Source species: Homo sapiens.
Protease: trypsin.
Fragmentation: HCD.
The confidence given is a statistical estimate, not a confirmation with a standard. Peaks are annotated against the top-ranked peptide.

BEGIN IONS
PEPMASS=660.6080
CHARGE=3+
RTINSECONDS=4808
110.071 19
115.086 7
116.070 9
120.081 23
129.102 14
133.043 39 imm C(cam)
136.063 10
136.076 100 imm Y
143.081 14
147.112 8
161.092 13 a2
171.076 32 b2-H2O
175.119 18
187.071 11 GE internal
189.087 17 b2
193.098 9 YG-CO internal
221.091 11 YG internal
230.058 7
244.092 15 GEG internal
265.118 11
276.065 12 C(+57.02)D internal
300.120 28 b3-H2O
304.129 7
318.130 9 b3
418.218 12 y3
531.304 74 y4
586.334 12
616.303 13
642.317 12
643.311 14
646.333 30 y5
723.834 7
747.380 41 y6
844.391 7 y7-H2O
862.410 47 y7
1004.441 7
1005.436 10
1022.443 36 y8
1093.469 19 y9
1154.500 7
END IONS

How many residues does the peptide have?
Residues: 17.

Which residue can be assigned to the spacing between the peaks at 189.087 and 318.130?
The peaks are 129.043 apart, matching glutamate (E) with residue mass 129.043.

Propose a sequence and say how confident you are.
STEYGEGYAC(+57.02)DTDLRGW, probability 99%